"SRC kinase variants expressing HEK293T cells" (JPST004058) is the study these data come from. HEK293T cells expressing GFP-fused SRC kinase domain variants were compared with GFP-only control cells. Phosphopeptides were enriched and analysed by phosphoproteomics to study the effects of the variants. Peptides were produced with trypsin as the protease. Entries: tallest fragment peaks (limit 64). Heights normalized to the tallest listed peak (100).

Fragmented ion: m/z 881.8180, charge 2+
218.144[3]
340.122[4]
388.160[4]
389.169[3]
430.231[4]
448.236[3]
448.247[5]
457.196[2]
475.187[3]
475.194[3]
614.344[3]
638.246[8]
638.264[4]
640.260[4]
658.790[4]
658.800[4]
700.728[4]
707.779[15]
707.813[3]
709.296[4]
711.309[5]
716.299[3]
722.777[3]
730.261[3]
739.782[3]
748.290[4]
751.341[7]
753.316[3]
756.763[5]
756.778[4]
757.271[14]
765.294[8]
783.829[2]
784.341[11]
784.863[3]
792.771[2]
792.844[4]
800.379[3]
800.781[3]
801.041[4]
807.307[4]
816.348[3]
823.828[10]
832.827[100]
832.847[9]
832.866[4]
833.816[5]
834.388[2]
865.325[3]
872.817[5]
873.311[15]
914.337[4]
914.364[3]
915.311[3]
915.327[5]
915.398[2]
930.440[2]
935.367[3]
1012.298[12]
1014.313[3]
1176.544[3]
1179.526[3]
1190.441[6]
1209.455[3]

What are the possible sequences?
YSHSYLS[Phospho]DS[Phospho]DTEAK
Confidence: 0.85
Alternative assignments: YSHSYLS[Phospho]DSDT[Phospho]EAK (0.15)

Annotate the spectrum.
y4+ = 448.236; y6+ = 730.261; y8+ = 1012.298; y12++ = 756.763; b3+ = 388.160; b4+ = 475.194; b5+ = 638.264; b6+ = 751.341; y4-H2O+ = 430.231; y10-H3PO4+ = 1190.441; y12-H3PO4++ = 707.779; precursor-H3PO4++ = 832.827; precursor-H2O++ = 872.817; precursor-NH3++ = 873.311